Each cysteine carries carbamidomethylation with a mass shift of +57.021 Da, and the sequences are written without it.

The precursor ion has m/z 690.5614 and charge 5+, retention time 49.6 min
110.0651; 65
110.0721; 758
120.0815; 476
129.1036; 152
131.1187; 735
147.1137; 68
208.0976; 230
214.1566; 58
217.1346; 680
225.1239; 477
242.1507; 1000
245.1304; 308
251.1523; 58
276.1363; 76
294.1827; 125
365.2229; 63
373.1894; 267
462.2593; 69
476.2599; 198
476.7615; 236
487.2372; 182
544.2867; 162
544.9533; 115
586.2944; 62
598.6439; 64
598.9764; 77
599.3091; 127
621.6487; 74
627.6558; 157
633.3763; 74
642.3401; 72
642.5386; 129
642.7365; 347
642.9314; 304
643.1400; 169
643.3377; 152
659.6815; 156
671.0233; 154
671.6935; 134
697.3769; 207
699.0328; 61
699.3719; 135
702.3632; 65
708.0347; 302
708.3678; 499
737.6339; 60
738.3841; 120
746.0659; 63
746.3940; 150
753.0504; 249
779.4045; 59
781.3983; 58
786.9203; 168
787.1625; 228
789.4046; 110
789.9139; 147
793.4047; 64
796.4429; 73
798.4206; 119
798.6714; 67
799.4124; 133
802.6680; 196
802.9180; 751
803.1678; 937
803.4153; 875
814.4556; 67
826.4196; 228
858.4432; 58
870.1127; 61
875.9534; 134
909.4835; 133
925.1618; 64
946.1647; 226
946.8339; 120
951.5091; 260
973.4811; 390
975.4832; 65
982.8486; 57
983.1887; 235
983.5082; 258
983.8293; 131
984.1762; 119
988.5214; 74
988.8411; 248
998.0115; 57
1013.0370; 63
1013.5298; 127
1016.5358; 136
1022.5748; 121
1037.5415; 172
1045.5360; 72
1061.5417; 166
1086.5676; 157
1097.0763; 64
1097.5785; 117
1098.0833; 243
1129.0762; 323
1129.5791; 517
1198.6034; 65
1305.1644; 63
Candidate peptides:
  IQPFQNLTLHPASSSLHYSLQLFEGM[Oxidation]KAFK (prob. 90%)
Modifications: oxidation on M26
Molecular formula: C159H242N40O44S
Theoretical neutral mass: 3447.7649 Da
Matched intensity: 48%
Source protein: Branched-chain-amino-acid aminotransferase, mitochondrial (BCAT2, O15382)
Position in protein: 80-109
Observed mass: 3447.771 Da
Order not fixed by the main ion series: I1-Q2, Q5-L7, T8-H10, P11-H17, Y18-S19, L20-Q21, G25-K27
Identified fragments: 110.0721: H immonium; 120.0815: F immonium; 129.1036: y1-H2O; 147.1137: y1; 214.1566: a2; 225.1239: b2-NH3; 242.1507: b2; 294.1827: y2; 365.2229: y3; 373.1894: internal QPF; 487.2372: y8++; 599.3091: y10-NH3++; 633.3763: y6-CH4SO; 697.3769: y6; 699.3719: y12-NH3++; 708.0347: b19+++; 708.3678: b19+++ isotope; 753.0504: y20+++; 789.4046: y13++; 802.9180: b15-NH3++; 803.4153: b15-NH3++ isotope; 826.4196: y7; 870.1127: y23+++; 909.4835: y8-CH4SO; 973.4811: y8; 988.5214: y26+++; 1022.5748: y9-CH4SO; 1037.5415: y27+++; 1061.5417: b19++; 1086.5676: y9; 1097.0763: y20-CH4SO++; 1097.5785: y20-CH4SO++ isotope; 1098.0833: y20-CH4SO++ 2nd isotope; 1129.0762: y20++; 1129.5791: y20++ isotope

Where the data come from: This one is from Homo sapiens. The enzyme used for digestion was trypsin. For these spectra the fragmentation method was HCD.